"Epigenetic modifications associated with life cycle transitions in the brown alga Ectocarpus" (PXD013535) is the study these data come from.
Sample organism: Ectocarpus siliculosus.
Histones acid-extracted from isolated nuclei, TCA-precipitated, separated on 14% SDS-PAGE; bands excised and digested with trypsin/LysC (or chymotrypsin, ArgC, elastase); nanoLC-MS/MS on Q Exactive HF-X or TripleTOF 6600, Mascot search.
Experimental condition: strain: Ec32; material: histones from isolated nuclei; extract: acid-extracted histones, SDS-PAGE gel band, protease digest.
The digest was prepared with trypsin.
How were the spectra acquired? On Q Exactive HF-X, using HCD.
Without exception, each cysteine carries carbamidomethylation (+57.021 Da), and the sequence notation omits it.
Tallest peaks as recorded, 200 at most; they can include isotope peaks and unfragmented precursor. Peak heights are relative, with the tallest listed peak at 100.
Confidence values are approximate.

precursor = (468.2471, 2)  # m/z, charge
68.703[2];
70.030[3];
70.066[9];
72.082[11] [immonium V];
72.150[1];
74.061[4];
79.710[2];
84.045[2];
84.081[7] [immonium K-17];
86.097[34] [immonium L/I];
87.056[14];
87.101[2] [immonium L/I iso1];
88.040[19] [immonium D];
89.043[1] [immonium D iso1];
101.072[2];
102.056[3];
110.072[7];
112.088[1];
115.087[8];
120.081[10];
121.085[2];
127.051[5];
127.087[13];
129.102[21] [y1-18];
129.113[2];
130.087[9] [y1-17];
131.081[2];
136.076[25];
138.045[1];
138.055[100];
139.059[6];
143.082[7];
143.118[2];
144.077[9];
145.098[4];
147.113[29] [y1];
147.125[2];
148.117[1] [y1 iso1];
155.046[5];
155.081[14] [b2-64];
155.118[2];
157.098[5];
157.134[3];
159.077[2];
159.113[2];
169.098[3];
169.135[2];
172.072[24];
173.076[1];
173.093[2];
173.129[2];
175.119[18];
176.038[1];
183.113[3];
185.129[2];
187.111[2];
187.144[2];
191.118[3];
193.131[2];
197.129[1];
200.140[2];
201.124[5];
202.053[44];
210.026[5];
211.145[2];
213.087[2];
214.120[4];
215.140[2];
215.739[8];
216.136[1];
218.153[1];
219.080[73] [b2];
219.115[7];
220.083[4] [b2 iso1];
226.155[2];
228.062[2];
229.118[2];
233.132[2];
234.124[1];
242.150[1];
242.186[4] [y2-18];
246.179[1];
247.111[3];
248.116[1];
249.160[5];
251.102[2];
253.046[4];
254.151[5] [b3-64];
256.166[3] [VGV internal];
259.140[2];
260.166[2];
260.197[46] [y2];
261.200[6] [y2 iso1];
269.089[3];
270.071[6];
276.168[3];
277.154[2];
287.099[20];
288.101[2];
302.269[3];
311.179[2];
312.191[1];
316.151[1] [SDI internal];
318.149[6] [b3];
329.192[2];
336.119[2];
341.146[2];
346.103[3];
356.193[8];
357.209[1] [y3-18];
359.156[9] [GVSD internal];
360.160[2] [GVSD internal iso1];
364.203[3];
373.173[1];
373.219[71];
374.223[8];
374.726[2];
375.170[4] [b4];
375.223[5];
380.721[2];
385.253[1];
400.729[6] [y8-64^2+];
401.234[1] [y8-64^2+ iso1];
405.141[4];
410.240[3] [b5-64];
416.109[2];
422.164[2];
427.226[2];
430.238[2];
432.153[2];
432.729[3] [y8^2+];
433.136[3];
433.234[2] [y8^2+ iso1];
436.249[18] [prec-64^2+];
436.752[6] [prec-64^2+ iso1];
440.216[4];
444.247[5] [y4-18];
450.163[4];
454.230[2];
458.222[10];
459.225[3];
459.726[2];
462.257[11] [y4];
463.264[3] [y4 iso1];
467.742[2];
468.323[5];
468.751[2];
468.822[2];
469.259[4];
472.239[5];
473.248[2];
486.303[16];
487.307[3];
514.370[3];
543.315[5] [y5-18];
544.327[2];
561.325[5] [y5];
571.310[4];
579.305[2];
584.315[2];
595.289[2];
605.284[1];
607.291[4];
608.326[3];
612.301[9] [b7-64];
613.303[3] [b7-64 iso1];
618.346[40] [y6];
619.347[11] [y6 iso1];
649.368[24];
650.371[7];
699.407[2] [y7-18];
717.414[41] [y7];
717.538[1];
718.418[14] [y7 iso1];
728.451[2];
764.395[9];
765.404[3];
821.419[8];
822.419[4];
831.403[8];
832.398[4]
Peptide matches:
  AM(ox)VGVSDIK: near certain
Modifications: oxidation on M2
Formula: C39H70N10O14S
Precursor error: +0.3 ppm
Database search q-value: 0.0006
Protein: pyridoxal 5'-phosphate synthase (glutamine hydrolyzing) (Esi_0185_0038, D7FP46)
Species: Ectocarpus siliculosus
Neutral mass: 934.480 Da
Order not fixed by the main ion series: S6-D7
Another precursor seems to contribute: NGDYIPTR, charge 2, m/z 468.23; its peaks: b2 172.072, y1 175.119, y2 276.168, b3 287.099, y3 373.219, b4 450.163, y4 486.303, y5 649.368, y6 764.395, y7 821.419